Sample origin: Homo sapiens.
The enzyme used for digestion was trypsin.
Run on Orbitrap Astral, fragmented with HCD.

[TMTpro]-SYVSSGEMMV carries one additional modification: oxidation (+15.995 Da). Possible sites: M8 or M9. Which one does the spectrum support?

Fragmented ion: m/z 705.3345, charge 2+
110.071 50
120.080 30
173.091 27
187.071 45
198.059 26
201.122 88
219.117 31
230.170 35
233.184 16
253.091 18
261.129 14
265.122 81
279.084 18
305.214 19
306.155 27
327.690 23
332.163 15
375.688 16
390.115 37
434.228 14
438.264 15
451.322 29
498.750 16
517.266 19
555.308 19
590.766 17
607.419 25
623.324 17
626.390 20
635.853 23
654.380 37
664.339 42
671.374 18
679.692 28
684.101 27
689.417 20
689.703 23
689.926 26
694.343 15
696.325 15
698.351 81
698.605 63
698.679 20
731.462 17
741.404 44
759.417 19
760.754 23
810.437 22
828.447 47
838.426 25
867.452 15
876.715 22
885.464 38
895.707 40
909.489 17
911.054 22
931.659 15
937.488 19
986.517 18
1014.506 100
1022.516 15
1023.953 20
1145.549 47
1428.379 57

y2 at 265.122 and b8 at 1145.549: consistent with M9, not with M8. With the modification at M9, the peptide reads [TMTpro]-SYVSSGEMM[Oxidation]V.

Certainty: 0.99
Fragment assignments:
265.122: y2
555.308: b2
654.380: b3
741.404: b4
828.447: b5
885.464: b6
1014.506: b7
1145.549: b8
201.122: y2-64
332.163: y3-64
810.437: b5-18
867.452: b6-18
626.390: a3
986.517: a7
696.325: p-18^2
305.214: tag ion